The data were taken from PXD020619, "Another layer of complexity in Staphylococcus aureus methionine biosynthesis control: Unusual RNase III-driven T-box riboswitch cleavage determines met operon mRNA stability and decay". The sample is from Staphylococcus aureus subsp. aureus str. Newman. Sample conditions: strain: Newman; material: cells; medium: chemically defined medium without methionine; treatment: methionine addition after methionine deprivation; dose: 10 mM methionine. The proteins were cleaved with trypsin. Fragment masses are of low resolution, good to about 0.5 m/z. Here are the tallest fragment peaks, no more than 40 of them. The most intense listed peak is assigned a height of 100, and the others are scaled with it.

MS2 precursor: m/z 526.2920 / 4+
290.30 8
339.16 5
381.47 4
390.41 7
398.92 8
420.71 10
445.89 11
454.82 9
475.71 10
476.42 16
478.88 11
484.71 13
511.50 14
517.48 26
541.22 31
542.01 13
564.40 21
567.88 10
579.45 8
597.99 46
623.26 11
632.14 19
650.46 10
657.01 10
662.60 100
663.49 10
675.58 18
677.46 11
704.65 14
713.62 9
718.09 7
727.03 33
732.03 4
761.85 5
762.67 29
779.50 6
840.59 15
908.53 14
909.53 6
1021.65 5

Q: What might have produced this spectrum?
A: VQHLTAEEIIQYISDAK[+8.0142]K[+8.0142]
Probability: 0.99

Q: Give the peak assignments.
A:
ion	m/z
b5²⁺	290.30
y6²⁺	339.16
b7²⁺	390.41
y7²⁺	420.71
b8²⁺	454.82
b9²⁺	511.50
y9²⁺	541.22
y5	564.40
b10²⁺	567.88
b5	579.45
y10²⁺	597.99
b11²⁺	632.14
b6	650.46
y11²⁺	662.60
y6	677.46
b12-H2O²⁺	704.65
b12²⁺	713.62
y12-H2O²⁺	718.09
y12²⁺	727.03
y13²⁺	762.67
b7	779.50
y7	840.59
b8	908.53
b8 isotope	909.53
b9	1021.65